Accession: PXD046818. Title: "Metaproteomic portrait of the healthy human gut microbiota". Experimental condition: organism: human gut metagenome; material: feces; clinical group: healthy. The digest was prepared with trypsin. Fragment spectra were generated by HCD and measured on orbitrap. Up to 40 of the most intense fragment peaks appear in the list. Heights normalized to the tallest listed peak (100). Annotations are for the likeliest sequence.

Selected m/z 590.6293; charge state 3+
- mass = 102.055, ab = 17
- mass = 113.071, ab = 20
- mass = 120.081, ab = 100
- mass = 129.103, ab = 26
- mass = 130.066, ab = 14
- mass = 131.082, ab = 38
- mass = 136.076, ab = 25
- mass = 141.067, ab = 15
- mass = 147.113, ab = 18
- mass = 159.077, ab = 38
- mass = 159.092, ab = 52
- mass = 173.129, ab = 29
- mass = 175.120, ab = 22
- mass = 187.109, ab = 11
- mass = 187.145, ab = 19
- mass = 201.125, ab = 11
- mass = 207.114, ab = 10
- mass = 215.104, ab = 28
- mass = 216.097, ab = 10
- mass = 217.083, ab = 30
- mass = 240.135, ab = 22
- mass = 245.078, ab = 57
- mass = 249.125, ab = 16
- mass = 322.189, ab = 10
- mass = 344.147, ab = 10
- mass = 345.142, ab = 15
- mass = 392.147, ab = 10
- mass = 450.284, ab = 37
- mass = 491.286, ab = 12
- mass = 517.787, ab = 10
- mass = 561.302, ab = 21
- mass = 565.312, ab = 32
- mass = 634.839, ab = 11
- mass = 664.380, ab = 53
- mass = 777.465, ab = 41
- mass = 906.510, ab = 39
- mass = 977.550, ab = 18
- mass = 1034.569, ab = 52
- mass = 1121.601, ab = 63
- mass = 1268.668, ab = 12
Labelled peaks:
E immonium 102.055
F immonium 120.081
a2 131.082
b2-H2O 141.067
b2 159.077
int(TV-CO) 173.129
y1 175.120
int(VD-CO) 187.109
int(TV) 201.125
int(VD) 215.104
int(SGA) 216.097
int(DE-CO) 217.083
b3-H2O 240.135
int(DE) 245.078
y2 322.189
int(VDE) 344.147
int(SGAE) 345.142
int(DEF) 392.147
y3 450.284
y9^2+ 517.787
y10^2+ 561.302
y4 565.312
y11^2+ 634.839
y5 664.380
y6 777.465
y7 906.510
y8 977.550
y9 1034.569
y10 1121.601
y11 1268.668
Match: GTVDEFSGAEIVDKFR
Certainty: 0.99
PTMs: none | Theoretical neutral mass: 1768.8632 Da | Precursor mass error: +1.6 ppm | Share of listed intensity explained: 80% | Cleavages seen: 12 of 15 | Order not fixed by the main ion series: G1-T2, V3-E5